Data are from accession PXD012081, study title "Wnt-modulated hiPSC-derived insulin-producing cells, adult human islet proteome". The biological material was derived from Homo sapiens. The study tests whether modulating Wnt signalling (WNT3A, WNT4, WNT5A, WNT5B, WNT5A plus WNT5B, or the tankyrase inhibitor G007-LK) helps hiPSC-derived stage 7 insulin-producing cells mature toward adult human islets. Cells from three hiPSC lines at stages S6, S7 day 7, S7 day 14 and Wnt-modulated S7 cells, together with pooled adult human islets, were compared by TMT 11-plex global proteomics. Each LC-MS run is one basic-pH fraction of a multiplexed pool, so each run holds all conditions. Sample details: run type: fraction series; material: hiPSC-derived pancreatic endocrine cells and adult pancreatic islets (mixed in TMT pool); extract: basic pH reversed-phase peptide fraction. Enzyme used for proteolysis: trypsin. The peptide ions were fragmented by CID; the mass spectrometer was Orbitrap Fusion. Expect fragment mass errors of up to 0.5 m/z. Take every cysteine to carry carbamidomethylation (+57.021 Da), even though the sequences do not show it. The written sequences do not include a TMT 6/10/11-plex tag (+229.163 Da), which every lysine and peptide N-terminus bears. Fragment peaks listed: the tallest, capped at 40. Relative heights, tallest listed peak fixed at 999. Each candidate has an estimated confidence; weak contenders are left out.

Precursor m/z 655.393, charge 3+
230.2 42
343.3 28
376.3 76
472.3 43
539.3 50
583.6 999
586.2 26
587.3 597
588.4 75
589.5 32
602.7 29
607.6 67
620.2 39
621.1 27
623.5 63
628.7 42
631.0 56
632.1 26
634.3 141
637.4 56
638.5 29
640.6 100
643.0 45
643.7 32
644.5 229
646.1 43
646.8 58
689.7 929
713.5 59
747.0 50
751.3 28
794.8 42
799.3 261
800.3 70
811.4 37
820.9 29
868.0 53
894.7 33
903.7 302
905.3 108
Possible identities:
1. LEDPDGKVLYK [secure]
Modified residues: only the fixed ones
Formula: C82[13C]12H153N16[15N]3O25
Calculated monoisotopic mass: 1963.1599 Da
Neutral mass: 1963.157 Da
Order not fixed by the main ion series: G6-L9
Explained peaks:
b1: 343.3
y1: 376.3
b2: 472.3
y2: 539.3
y6^2+: 583.6
b3: 587.3
b3 13C: 588.4
y3-H2O: 634.3
y7^2+: 640.6
y8^2+: 689.7
b9^2+: 713.5
y9^2+: 747.0
b5: 799.3
b5 13C: 800.3
y10^2+: 811.4